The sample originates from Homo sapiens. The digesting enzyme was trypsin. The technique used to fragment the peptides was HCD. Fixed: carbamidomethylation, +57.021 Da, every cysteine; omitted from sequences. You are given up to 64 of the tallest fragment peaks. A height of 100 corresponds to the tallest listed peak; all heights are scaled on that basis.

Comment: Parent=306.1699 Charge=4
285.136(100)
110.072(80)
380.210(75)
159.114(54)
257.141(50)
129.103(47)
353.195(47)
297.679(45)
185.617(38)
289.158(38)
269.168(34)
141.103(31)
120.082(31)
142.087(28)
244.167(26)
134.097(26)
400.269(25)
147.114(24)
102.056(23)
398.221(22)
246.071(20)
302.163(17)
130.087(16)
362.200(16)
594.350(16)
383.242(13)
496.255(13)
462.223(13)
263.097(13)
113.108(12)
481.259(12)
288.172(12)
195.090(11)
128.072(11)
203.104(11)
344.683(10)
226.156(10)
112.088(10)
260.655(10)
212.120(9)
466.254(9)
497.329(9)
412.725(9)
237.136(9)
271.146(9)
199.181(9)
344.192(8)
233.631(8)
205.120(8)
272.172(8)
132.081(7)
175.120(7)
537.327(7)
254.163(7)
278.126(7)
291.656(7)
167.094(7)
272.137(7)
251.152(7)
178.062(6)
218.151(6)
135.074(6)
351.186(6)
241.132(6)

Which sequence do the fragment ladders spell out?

Precursor neutral mass is 1220.650 Da (m/z 306.1699, charge state 4+).

Take water plus a proton (19.018) as the start and read the y series from the C-terminus:
y1 147.114: +128.096 = K
y2 244.167: +97.053 = P
y3 400.269: +156.102 = R
y4 537.327: +137.058 = H
y5 594.350: +57.023 = G
Step from the final y ion to the whole peptide (MH+): 627.31 = an open gap

b series, N-terminal residue first, counted from a proton (1.007):
b2 285.136: +284.129 = possibly F + H (order not shown)
b3 398.221: +113.085 = L/I

From b 398.221, y 594.350 and the neutral mass: 230.09 = possibly E + T, or M + V (order not shown)

From these steps alone: <284.129>L<230.09>GHRPK. L is written for L/I.

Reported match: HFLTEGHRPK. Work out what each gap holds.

HF weighs 284.127, for the gap of 284.129.
TE weighs 230.090, for the gap of 230.09.
Its calculated mass is 1220.641 Da, and the precursor gives 1220.650.

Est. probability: 0.99
Fragment matches: 147.11 y1 | 244.17 y2 | 400.27 y3 | 537.33 y4 | 269.17 y4++ | 594.35 y5 | 297.68 y5++ | 362.20 y6++ | 412.73 y7++ | 285.14 b2 | 398.22 b3 | 129.10 y1-H2O | 130.09 y1-NH3 | 226.16 y2-H2O | 383.24 y3-NH3 | 260.66 y4-NH3++ | 353.20 y6-H2O++ | 380.21 b3-H2O | 481.26 b4-H2O | 241.13 b4-H2O++ | 257.14 a2 | 167.09 int GH-CO | 195.09 int GH | 254.16 int RP | 102.06 immonium E | 110.07 immonium H | 112.09 immonium R-NH3 | 120.08 immonium F